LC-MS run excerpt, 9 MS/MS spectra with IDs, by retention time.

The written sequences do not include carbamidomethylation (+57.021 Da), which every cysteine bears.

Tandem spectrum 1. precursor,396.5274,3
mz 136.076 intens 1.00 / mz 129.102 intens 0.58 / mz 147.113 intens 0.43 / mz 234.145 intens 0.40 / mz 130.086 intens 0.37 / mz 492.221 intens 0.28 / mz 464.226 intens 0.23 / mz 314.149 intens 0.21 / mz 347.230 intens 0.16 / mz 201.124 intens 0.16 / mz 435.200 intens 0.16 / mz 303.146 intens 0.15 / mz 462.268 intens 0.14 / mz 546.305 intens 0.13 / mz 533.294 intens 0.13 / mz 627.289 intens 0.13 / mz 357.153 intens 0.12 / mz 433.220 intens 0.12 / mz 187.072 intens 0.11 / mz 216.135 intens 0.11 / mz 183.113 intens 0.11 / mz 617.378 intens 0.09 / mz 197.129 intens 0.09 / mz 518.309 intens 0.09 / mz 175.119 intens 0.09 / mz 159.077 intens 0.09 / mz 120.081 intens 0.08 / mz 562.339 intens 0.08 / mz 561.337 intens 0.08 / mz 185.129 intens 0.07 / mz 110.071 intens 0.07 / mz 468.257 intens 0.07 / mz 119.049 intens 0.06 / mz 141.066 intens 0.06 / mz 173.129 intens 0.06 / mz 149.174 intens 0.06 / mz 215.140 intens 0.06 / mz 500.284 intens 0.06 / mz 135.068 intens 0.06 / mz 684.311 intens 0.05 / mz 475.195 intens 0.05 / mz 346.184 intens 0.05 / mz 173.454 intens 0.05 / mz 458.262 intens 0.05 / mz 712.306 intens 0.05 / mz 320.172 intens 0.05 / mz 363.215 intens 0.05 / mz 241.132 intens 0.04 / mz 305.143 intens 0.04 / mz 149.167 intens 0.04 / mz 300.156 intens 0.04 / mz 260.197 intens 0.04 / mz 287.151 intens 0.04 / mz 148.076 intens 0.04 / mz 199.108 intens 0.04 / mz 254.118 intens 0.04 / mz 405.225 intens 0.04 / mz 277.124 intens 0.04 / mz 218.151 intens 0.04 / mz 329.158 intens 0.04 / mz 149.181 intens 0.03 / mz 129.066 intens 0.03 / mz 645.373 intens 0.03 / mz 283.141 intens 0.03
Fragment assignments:
y1-H2O	129.102
y1-NH3	130.086
immonium Y	136.076
y1	147.113
internal GE-CO	159.077
internal LS-CO	173.129
internal LS-H2O	183.113
internal GE	187.072
internal LS	201.124
y2-H2O	216.135
y2	234.145
internal GEL	300.156
b2-NH3	303.146
b2	320.172
internal RDG	329.158
y3	347.230
b3	435.200
y4-H2O	458.262
a4	464.226
b4-NH3	475.195
b4	492.221
y5	533.294
a6	684.311
b6	712.306
Interpretation: YRDGYGELSK
Conf.: firm, 99%
Runners-up: nothing close
Matched intensity: 64% | From protein: Cysteine--tRNA ligase (cysS, Q8RIK9) | Order not shown by the fragments: Y1-R2

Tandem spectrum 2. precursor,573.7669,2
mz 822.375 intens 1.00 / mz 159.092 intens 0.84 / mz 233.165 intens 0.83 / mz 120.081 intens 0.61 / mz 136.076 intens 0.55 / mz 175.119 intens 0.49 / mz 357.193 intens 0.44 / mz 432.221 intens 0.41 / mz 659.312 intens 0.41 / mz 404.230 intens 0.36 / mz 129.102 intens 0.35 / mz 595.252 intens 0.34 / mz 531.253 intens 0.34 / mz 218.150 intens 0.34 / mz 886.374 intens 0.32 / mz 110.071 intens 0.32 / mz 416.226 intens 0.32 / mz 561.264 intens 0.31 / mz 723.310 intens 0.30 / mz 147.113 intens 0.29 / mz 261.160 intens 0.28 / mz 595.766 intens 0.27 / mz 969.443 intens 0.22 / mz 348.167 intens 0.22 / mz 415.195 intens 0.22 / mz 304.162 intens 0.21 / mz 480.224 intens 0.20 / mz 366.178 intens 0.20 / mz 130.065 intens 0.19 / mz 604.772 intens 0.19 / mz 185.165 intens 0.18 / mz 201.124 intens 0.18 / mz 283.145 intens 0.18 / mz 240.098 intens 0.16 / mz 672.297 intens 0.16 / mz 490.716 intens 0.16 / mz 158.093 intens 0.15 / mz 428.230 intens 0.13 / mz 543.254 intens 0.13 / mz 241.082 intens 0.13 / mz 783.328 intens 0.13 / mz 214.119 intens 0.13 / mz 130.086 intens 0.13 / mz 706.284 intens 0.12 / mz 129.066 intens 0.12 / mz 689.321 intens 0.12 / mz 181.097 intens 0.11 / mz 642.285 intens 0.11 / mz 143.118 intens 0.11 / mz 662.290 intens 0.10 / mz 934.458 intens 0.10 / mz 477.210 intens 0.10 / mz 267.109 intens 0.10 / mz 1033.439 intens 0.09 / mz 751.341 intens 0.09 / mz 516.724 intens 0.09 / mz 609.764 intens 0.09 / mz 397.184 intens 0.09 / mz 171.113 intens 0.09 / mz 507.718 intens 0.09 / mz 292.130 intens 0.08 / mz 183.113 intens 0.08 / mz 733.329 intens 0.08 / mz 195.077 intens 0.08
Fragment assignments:
immonium F	120.081
immonium Y	136.076
y1-NH3	158.093
y1	175.119
a2	233.165
b2	261.160
y4-CH4SO	416.226
y4	480.224
y5-CH4SO	531.253
y5	595.252
y6-CH4SO	659.312
y6-NH3	706.284
y6	723.310
y7-CH4SO	822.375
y7	886.374
y8-CH4SO	969.443
y8	1033.439
Interpretation: IFYQDAM[+15.9949]SR
Conf.: firm, 99%
Runners-up: nothing close
Matched intensity: 43% | From protein: Urocanate hydratase (hutU, D5RDU2) | Order not shown by the fragments: A6-S8

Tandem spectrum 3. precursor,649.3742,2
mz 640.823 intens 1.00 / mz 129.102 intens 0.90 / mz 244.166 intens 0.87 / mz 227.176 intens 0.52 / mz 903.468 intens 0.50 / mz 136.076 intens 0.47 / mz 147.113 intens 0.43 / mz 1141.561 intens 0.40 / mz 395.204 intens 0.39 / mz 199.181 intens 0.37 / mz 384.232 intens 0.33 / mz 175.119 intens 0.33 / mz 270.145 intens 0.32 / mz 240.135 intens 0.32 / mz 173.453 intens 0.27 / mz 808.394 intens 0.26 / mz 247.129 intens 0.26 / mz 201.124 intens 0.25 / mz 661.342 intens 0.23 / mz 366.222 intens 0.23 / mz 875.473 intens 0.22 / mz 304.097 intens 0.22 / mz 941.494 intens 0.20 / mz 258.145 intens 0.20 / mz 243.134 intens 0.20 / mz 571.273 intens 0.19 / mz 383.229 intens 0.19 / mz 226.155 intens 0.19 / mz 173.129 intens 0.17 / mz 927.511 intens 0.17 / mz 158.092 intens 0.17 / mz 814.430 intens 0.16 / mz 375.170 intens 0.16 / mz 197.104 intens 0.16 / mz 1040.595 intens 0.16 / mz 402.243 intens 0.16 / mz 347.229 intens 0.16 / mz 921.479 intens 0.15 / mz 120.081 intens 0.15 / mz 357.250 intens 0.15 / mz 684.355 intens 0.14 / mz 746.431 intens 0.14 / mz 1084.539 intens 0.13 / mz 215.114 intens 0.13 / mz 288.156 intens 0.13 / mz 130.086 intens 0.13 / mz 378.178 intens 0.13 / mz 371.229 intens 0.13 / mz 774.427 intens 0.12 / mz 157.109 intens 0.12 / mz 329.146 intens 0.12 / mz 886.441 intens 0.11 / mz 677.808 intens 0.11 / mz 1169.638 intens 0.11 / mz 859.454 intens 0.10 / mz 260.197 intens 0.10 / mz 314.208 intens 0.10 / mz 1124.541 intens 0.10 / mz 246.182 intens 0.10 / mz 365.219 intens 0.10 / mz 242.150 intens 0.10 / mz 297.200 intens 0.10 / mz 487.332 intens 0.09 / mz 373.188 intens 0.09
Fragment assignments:
y1-H2O	129.102
y1-NH3	130.086
y1	147.113
y2-H2O	226.155
b2-H2O	240.135
y2	244.166
b2	258.145
internal EQA	329.146
y3	357.250
b3	371.229
y7	814.430
y8	927.511
b8	941.494
y9	1040.595
y10	1169.638
Interpretation: KEILEQAELPK
Conf.: firm, 99%
Runners-up: nothing close
Matched intensity: 28% | From protein: Serine--tRNA ligase (serS, Q8RH11) | Order not shown by the fragments: E5-E8
Probably co-isolated: RGYIGNLEYGR [z=2] - y1 175.119, y3 395.204, b6 661.342, b7 774.427, y7 808.394, b8 903.468, y8 921.479, y9 1084.539, y10 1141.561

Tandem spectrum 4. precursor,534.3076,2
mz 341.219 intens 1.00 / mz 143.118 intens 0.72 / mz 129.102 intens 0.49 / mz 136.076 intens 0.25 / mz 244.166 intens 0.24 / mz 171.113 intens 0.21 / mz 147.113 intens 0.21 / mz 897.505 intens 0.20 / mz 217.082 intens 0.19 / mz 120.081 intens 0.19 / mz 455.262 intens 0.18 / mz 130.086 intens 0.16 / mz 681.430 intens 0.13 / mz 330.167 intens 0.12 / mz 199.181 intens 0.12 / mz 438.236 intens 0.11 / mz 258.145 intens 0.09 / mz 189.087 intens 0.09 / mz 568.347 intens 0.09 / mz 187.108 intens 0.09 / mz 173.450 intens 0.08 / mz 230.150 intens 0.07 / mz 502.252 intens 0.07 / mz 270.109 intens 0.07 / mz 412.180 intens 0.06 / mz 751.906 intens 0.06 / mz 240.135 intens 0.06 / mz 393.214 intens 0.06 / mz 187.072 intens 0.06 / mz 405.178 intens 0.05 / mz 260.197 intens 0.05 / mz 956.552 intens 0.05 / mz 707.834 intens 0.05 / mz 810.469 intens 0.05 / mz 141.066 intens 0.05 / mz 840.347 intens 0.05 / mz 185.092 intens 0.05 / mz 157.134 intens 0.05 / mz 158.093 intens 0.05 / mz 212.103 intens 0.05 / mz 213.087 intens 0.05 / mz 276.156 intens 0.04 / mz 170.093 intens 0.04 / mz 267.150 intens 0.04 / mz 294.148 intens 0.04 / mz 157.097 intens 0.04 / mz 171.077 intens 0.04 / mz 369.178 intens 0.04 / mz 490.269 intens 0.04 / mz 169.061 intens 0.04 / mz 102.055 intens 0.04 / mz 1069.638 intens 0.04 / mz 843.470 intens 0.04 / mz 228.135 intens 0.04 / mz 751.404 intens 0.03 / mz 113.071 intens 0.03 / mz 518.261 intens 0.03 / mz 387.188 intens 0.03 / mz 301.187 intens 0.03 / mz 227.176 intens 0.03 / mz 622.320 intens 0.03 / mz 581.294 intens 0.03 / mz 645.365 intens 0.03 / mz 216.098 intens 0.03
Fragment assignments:
immonium E	102.055
y1-H2O	129.102
y1-NH3	130.086
a2	143.118
y1	147.113
b2	171.113
internal VS	187.108
internal SE-CO	189.087
internal LI-CO	199.181
internal NP	212.103
internal SE	217.082
internal LI	227.176
internal IN	228.135
a3	230.150
b3-H2O	240.135
y2	244.166
b3	258.145
internal SEL	330.167
y3	341.219
b4-H2O	369.178
b4	387.188
y4-NH3	438.236
y4	455.262
y5	568.347
y6	681.430
y7	810.469
y8	897.505
Interpretation: AVSELINPPK
Conf.: firm, 99%
Runners-up: nothing close
Matched intensity: 70% | From protein: Proline--tRNA ligase (proS, Q8RIE2) | Order not shown by the fragments: A1-V2

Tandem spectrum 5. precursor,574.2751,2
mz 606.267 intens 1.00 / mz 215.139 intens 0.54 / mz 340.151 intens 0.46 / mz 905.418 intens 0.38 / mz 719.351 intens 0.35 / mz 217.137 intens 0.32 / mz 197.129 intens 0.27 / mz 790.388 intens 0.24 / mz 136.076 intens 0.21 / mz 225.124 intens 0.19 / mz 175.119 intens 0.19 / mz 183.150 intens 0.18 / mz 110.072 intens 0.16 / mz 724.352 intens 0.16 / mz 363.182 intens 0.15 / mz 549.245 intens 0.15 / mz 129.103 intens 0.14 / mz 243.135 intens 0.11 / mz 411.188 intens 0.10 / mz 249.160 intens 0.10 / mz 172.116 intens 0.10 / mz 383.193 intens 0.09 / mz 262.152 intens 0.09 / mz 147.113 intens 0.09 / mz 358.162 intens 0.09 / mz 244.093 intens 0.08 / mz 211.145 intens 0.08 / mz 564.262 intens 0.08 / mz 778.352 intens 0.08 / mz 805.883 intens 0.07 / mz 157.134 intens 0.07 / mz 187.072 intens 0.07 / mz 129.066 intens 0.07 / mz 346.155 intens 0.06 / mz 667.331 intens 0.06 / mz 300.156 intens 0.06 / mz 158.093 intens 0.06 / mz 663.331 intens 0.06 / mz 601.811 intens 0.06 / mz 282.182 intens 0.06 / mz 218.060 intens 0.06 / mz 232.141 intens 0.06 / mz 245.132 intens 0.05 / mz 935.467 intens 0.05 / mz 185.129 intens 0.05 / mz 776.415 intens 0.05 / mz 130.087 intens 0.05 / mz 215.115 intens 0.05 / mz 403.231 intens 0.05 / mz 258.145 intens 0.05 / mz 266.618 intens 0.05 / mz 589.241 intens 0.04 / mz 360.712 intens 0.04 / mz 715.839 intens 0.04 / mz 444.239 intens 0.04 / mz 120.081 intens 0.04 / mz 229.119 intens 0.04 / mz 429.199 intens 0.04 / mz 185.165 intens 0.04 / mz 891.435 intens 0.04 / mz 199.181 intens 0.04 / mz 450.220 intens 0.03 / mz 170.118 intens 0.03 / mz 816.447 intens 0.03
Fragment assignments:
internal AL-CO	157.134
y1-NH3	158.093
y1	175.119
internal AL	185.129
internal DA	187.072
y2-NH3	215.115
a2	215.139
b2-H2O	225.124
internal ID	229.119
y2	232.141
b2	243.135
internal GGE	244.093
internal IDA	300.156
b3-H2O	340.151
y3-NH3	346.155
b3	358.162
y3	363.182
b4-H2O	411.188
b4	429.199
y5	549.245
y6-NH3	589.241
y6	606.267
y7	719.351
y8	790.388
y9	905.418
Interpretation: EIDALGGEMGR
Conf.: firm, 99%
Runners-up: nothing close
Matched intensity: 58% | From protein: tRNA uridine 5-carboxymethylaminomethyl modification enzyme MnmG 2 (mnmG2, Q8RI88) | Order not shown by the fragments: E1-I2, G7-E8

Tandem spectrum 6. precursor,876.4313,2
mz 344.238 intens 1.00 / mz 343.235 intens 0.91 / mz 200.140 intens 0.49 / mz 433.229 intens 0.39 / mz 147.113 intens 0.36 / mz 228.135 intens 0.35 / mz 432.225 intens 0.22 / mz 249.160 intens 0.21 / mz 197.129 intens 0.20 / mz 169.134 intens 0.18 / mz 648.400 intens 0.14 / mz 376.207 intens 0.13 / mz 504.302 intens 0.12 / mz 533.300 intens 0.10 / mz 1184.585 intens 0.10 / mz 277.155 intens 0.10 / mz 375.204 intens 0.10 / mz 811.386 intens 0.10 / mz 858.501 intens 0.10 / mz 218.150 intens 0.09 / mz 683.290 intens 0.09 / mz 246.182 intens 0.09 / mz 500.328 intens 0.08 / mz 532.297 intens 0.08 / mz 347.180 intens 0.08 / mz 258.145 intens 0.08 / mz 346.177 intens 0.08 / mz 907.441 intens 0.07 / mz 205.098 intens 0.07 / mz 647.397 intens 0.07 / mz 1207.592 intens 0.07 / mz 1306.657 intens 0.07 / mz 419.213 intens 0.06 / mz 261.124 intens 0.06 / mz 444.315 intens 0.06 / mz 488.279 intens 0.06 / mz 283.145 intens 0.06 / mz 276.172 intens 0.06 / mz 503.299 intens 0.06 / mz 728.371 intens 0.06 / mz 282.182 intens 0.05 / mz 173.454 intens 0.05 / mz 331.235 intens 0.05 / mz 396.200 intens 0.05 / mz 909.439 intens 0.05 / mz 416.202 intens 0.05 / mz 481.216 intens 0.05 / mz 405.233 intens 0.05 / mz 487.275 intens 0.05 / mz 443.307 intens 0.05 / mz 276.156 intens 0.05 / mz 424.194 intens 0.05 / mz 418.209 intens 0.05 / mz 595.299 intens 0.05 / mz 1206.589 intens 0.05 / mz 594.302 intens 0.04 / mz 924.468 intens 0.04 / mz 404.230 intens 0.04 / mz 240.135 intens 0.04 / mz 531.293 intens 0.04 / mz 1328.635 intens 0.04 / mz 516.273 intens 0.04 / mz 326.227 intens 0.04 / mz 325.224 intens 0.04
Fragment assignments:
y1	147.113
a2	249.160
y2-H2O	258.145
y2	276.156
b2	277.155
y5	683.290
y6	811.386
y7-NH3	907.441
y7	924.468
y9	1184.585
y11	1328.635
Interpretation: IYFGSPYIKYEDEK
Conf.: firm, 99%
Runners-up: nothing close
Matched intensity: 16% | From protein: Organic solvent tolerance protein OstA (HMPREF0397_0253, D5RAL8) | Order not shown by the fragments: I1-Y2, G4-S5, P6-Y7, Y10-D12

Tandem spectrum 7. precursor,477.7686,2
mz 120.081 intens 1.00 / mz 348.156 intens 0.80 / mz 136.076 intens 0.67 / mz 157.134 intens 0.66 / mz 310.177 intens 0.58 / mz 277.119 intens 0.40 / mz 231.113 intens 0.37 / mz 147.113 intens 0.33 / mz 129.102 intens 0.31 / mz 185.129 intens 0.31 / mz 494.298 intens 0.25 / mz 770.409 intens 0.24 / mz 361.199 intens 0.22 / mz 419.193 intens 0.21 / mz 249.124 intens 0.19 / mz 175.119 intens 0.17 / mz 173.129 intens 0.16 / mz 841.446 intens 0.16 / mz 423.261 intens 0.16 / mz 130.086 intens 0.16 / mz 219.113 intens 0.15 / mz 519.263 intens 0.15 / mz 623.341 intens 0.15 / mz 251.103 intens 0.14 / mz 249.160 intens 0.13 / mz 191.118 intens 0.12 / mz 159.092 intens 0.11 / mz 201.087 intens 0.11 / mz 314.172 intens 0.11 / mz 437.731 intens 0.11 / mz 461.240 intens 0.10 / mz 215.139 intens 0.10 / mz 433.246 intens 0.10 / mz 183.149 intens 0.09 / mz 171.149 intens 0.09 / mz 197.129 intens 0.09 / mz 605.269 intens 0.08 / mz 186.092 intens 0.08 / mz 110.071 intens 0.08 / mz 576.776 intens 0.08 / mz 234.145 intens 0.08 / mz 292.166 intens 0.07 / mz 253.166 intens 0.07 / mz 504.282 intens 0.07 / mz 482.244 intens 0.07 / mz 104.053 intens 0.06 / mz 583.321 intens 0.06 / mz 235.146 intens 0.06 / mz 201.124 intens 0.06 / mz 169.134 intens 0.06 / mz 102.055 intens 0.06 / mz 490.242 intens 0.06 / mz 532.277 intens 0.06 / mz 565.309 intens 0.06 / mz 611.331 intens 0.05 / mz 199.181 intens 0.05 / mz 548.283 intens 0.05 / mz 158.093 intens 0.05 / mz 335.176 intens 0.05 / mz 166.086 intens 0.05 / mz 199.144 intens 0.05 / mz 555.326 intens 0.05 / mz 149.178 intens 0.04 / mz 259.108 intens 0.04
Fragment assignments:
immonium E	102.055
immonium F	120.081
y1-H2O	129.102
y1-NH3	130.086
immonium Y	136.076
y1	147.113
a2	157.134
b2	185.129
internal AF-CO	191.118
internal EA	201.087
internal AF	219.113
internal FE-CO	249.124
internal FE-H2O	259.108
internal FE	277.119
y2-H2O	292.166
y2	310.177
internal EAL	314.172
internal AFE	348.156
internal AFEA	419.193
y3	423.261
a4	433.246
b4	461.240
y4	494.298
a5	504.282
b5	532.277
y5	623.341
y6	770.409
y7	841.446
Interpretation: LAFEALYK
Conf.: firm, 99%
Runners-up: nothing close
Matched intensity: 69% | From protein: Oligopeptidase F (pepF, D5REC7) | Order not shown by the fragments: none

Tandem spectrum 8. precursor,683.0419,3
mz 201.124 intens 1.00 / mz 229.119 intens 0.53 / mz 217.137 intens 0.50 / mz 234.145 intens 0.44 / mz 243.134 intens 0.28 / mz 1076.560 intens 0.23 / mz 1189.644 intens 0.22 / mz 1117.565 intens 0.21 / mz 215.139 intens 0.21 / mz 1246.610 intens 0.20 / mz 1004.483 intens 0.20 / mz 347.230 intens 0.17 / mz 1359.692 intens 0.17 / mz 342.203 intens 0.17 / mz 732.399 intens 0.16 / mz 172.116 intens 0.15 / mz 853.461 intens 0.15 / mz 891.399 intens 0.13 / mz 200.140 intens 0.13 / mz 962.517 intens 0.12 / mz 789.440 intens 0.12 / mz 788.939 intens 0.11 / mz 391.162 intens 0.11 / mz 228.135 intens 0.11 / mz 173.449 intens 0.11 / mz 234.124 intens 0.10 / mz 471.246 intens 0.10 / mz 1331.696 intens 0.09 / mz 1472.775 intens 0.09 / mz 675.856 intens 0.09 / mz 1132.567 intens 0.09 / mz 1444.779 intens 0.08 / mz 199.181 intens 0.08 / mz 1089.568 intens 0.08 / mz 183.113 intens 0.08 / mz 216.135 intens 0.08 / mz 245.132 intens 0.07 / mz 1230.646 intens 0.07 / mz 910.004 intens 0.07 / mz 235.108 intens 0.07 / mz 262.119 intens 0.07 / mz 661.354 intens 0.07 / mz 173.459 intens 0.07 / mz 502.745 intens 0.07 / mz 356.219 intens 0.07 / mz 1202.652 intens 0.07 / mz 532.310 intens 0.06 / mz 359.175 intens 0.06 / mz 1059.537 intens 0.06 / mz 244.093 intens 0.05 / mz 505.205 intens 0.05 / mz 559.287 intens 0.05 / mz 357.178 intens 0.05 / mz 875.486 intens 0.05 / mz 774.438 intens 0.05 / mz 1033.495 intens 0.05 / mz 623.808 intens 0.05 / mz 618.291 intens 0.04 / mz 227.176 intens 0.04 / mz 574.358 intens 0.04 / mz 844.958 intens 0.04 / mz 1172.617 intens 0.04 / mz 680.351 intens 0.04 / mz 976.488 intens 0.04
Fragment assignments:
a2	201.124
y2-H2O	216.135
b2	229.119
y2	234.145
b3	342.203
y3	347.230
internal LIE	356.219
b4	471.246
y5	574.358
y12 2+	675.856
y13 2+	732.399
y14 2+	788.939
y14 2+ isotope	789.440
y15 2+	853.461
y16 2+	910.004
Interpretation: DLIEIIGDRDFSVNIISK
Conf.: good, 85%
Runners-up: nothing close
Matched intensity: 39% | From protein: Glucose-6-phosphate isomerase (pgi, Q8RHH5) | Order not shown by the fragments: D1-L2, G7-V13, N14-I15, S17-K18

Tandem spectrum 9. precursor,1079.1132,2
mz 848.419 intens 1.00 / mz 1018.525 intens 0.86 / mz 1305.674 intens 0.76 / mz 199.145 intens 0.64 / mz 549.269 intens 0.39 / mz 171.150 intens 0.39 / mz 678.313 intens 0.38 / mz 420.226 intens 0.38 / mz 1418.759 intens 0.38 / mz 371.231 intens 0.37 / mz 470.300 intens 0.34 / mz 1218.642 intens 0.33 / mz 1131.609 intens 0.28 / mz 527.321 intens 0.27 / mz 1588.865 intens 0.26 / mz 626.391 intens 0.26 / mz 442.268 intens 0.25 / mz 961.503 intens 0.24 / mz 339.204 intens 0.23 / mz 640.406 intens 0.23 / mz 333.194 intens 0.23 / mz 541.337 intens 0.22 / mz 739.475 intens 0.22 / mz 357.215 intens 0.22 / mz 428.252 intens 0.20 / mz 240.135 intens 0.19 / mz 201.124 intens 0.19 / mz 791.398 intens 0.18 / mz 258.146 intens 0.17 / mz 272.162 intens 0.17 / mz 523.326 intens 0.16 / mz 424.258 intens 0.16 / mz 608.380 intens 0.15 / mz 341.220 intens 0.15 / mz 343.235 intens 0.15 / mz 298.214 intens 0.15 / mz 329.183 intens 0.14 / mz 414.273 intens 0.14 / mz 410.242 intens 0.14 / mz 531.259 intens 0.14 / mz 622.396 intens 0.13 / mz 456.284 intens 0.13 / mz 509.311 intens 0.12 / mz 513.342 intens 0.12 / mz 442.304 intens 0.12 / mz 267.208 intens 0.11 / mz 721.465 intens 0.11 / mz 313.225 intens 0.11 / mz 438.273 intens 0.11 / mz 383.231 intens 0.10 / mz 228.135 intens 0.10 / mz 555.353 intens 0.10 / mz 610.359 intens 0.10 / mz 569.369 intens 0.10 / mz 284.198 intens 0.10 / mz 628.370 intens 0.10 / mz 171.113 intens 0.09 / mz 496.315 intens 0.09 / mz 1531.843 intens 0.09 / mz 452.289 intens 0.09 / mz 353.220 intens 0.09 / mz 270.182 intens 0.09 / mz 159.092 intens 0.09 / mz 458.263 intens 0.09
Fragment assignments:
immonium W	159.092
internal GL	171.113
a2	171.150
b2	199.145
internal VT	201.124
internal GLG	228.135
internal VTG-H2O	240.135
internal VTG	258.146
internal TGL	272.162
internal LGL	284.198
b3	298.214
internal TGLG	329.183
y2	333.194
internal GLGL	341.220
internal VVTG	357.215
internal VTGL	371.231
y3	420.226
b5-H2O	438.273
b5	456.284
y4-H2O	531.259
y4	549.269
b6	569.369
b7-H2O	608.380
b7	626.391
y5	678.313
b8-H2O	721.465
b8	739.475
y6	791.398
y7	848.419
y8	961.503
y9	1018.525
y10	1131.609
y11	1218.642
y12	1305.674
y13	1418.759
y14	1531.843
y15	1588.865
Interpretation: VVVTGLGLISSLGIGLEESWK
Conf.: firm, 99%
Runners-up: nothing close
Matched intensity: 71% | From protein: 3-oxoacyl-[acyl-carrier-protein] synthase 2 (fabF, D5RC74) | Order not shown by the fragments: T4-G5, W20-K21

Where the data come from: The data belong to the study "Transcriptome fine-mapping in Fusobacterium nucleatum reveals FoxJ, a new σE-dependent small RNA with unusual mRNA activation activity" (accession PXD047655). The sample is from Fusobacterium nucleatum subsp. nucleatum ATCC 23726. Digest: trypsin. Fragmentation was carried out by HCD, with Orbitrap Fusion as the instrument.